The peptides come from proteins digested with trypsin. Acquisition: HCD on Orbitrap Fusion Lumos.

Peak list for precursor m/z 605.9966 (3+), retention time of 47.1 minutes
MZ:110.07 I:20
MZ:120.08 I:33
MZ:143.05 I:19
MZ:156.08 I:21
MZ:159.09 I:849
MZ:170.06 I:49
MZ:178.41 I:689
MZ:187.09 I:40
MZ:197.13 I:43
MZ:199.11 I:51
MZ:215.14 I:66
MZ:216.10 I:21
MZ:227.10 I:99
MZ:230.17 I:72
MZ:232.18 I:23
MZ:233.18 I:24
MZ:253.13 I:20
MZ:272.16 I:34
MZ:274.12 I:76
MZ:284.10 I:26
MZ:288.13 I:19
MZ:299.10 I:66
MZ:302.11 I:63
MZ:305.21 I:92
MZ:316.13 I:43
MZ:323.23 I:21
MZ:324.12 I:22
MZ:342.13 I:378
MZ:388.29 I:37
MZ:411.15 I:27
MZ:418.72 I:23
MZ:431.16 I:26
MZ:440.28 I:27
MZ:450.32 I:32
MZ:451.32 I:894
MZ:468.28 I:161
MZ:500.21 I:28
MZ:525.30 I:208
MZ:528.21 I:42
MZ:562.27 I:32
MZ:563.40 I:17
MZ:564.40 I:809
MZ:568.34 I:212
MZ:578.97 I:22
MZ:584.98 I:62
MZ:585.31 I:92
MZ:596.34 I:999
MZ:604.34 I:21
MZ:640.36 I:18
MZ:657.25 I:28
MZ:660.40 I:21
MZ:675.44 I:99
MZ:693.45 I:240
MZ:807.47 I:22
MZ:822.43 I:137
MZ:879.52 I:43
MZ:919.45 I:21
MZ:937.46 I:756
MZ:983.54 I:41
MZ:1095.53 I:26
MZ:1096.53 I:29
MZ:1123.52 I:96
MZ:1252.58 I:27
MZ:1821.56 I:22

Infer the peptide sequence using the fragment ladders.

Neutral mass 1814.968 Da (precursor m/z 605.9966, 3+).

Take water plus a proton (19.018) as the start and read the y series from the C-terminus:
y1 451.32: +432.30 = K(+304.21)
y2 564.40: +113.08 = L/I
y3 693.45: +129.05 = E
y4 879.52: +186.07 = W
Whole peptide (MH+) minus the last y ion: 936.46 = a stretch of undetermined residues

b ladder from the N-terminus, baseline proton = 1.007:
b1 468.28: +467.27 = Y with the terminal +304.21
b2 525.30: +57.02 = G
b3 596.34: +71.04 = A
b5 822.43: +226.09 = a mass that would fit E + P
b6 937.46: +115.03 = D
b8 1252.58: +315.12 = a mass that would fit E + W
Subtract the last b ion from the whole peptide (MH+, less water): 545.38 = a mass that would fit K(+304.21) + L/I

So far the sequence reads (tmtpro)-YGA[226.09 Da]DWELK(tmtpro), with masses in place of the unread parts. Leu and Ile weigh the same, so both are written L.

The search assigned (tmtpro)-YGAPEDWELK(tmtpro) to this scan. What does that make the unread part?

- PE: calculated 226.095, observed 226.09
Peptide mass: 1814.970 Da (calculated).

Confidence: 99%
Matched peaks:
596.34 → b(3)
451.32 → y(1)
159.09 → imm W
564.40 → y(2)
937.46 → b(6)
342.13 → int(PED)
693.45 → y(3)
568.34 → a(3)
525.30 → b(2)
468.28 → b(1)
822.43 → b(5)
227.10 → int(PE)
675.44 → y(3)-H2O
305.21 → intact tag
274.12 → int(DW-CO)
302.11 → int(DW)
199.11 → int(PE-CO)
879.52 → y(4)
316.13 → int(WE)
528.21 → int(PEDW)
657.25 → int(PEDWE)
440.28 → a(1)
1252.58 → b(8)
431.16 → int(EDW)
324.12 → int(PED-H2O)
919.45 → b(6)-H2O
288.13 → int(WE-CO)